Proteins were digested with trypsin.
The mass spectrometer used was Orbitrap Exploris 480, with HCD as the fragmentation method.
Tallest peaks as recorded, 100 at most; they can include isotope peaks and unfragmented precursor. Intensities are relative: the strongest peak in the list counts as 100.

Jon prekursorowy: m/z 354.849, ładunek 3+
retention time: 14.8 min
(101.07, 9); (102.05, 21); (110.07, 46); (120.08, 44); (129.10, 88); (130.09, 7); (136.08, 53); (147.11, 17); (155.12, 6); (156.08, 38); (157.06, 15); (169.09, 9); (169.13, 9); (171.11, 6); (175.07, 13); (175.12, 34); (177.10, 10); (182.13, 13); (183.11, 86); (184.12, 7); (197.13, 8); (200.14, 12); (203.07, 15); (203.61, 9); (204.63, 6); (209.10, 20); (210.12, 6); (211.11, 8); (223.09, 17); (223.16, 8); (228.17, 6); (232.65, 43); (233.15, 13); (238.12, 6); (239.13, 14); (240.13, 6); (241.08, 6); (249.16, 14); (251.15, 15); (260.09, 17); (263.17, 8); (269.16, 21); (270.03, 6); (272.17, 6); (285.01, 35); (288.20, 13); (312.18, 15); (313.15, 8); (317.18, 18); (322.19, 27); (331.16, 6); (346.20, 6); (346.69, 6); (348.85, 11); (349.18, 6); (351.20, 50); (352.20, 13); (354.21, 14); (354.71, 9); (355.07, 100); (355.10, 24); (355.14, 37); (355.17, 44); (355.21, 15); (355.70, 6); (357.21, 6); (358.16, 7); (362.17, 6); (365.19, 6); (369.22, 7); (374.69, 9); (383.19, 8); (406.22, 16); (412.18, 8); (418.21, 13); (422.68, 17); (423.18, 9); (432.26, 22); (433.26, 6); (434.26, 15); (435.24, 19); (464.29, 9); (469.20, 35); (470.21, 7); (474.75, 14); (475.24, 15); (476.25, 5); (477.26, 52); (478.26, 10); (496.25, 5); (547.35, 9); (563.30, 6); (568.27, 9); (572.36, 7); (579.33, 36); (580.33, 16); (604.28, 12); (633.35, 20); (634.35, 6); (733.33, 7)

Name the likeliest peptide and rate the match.
QVSDGVAHIH (confident)

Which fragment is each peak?
477.26 (y4), 110.07 (immonium H), 156.08 (y1), 469.20 (b5-H2O), 322.19 (internal-AHI), 269.16 (y2), 633.35 (y6), 317.18 (y6(2+)), 260.09 (internal-SDG), 406.22 (y3), 251.15 (y2-H2O), 239.13 (y4(2+)), 418.21 (y8(2+)), 200.14 (a2), 348.85 (precursor-H2O(3+)), 478.26 (y4+i), 374.69 (y7(2+)), 568.27 (b6-H2O), 203.61 (y3(2+)), 101.07 (a1), 412.18 (b4-H2O), 211.11 (b2-NH3), 470.21 (b5-H2O+i), 349.18 (precursor-H2O(3+)+i), 365.19 (internal-GVAH), 210.12 (b2-H2O), 634.35 (y6+i)

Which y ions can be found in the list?
y1, y2, y3, y4, y6, y7 and y8.

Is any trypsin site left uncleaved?
Missed sites: 0.

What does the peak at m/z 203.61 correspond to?
The peak at m/z 203.61 is the ion y3(2+), which here means the last 3 residues (HIH), charge 2+.